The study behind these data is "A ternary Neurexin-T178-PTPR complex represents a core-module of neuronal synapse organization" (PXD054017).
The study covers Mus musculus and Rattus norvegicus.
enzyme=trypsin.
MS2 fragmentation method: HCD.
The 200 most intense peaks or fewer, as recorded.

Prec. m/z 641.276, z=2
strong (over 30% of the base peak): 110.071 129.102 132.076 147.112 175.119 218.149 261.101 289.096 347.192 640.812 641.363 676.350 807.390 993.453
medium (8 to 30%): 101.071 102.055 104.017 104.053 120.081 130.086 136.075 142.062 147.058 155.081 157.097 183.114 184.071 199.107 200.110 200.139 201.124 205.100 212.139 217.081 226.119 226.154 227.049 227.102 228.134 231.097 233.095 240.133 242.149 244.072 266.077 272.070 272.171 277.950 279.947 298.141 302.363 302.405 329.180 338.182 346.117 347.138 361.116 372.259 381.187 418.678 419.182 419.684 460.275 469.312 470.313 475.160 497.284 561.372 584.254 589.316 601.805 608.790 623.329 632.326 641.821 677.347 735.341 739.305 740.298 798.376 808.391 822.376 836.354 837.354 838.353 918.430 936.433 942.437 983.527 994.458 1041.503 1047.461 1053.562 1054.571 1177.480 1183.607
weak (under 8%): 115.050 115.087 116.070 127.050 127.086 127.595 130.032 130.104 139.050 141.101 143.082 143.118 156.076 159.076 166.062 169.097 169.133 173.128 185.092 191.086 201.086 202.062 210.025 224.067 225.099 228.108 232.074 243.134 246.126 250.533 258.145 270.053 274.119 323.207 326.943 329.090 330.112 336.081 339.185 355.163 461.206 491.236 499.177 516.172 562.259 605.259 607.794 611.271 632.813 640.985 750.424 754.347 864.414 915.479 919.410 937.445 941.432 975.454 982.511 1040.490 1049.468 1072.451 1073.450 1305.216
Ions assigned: [(147.112, "y1"), (218.149, "y2"), (347.192, "y3"), (460.275, "y4"), (589.316, "y5"), (676.350, "y6"), (807.390, "y7"), (936.433, "y8"), (993.453, "y9"), (584.254, "y10++"), (289.096, "b2"), (346.117, "b3"), (475.160, "b4"), (129.102, "y1-H2O"), (130.086, "y1-NH3"), (200.139, "y2-H2O"), (201.124, "y2-NH3"), (329.180, "y3-H2O"), (918.430, "y8-H2O"), (919.410, "y8-NH3"), (272.070, "b2-NH3"), (329.090, "b3-NH3"), (261.101, "a2"), (361.116, "internal C(pam)GE"), (461.206, "internal MSEI"), (102.055, "E immonium"), (104.053, "M immonium"), (130.104, "y1-H2O M+1"), (677.347, "y6 M+1"), (808.391, "y7 M+1"), (937.445, "y8 M+1"), (994.458, "y9 M+1")]
Top candidate: NC(pam)GEMSEIEAK (0.90)
Bonds covered: 10 of 10
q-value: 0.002
Neutral mass: 1280.537 Da